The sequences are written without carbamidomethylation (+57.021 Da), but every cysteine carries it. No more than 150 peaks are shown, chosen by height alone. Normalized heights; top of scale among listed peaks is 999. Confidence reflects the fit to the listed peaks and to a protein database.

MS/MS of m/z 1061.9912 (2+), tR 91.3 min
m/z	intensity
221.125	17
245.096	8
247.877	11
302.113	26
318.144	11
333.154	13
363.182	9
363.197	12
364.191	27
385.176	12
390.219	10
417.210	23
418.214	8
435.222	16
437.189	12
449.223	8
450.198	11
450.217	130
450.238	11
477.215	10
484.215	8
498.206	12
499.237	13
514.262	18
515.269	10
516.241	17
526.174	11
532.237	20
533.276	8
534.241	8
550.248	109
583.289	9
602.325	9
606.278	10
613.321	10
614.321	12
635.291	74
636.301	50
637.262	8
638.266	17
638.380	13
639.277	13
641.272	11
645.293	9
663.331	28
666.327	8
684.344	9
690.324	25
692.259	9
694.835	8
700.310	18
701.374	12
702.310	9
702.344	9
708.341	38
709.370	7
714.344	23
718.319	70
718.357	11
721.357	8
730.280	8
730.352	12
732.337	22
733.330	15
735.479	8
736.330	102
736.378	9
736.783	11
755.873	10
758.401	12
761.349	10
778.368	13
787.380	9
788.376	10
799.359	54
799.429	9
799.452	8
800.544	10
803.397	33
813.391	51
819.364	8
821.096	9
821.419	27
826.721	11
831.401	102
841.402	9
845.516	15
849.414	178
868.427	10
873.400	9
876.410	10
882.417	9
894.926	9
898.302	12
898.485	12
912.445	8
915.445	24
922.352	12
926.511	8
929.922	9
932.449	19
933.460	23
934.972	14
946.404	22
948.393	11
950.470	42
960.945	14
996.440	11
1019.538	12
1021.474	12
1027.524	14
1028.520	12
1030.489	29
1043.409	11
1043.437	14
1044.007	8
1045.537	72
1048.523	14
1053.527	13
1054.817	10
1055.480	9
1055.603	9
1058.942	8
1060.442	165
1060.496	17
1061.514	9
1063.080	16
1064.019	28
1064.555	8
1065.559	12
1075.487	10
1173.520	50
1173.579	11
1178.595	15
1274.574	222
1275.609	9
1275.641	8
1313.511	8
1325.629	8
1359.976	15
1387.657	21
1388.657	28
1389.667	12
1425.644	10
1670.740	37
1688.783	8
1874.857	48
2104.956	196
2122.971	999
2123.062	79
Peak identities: a2 = 221.13, b3-H2O = 318.14, y3 = 363.18, b4-H2O = 417.21, b4-H2O isotope = 418.21, b4 = 435.22, y4 = 450.22, int(VDWI) = 514.26, int(VDWI) isotope = 515.27, int(DWIT) = 516.24, b5-H2O = 532.24, b5 = 550.25, b6-H2O = 718.32, b6 = 736.33, y12-H2O++ = 778.37, y12++ = 787.38, y6 = 799.36, a7 = 821.42, b7-H2O = 831.40, b7 = 849.41, b8-H2O = 932.45, b8-H2O isotope = 933.46, y7 = 946.40, b8 = 950.47, y8-CH4SO = 996.44, y8-NH3 = 1043.41, b9-H2O = 1045.54, y9 = 1173.52, y10 = 1274.57, y11 = 1387.66, y11 isotope = 1388.66, y11 2nd isotope = 1389.67, y13-H2O = 1670.74, y13 = 1688.78, y15 = 1874.86, parent = 2122.97
Sequence: TFSVDWITLNM[Oxidation]YWSSEK - confident, 99%
Calculated monoisotopic mass: 2121.9717 Da; Intensity explained: 57%; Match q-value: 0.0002; Protein: Low-density lipoprotein receptor related-protein 13 (LOC109099838, A0A8C1JW44); Location: 972-988; Measured neutral mass: 2121.968 Da

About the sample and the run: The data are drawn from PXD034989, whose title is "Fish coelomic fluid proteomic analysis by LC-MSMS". The proteins had been digested by trypsin. The instrument was timsTOF Pro.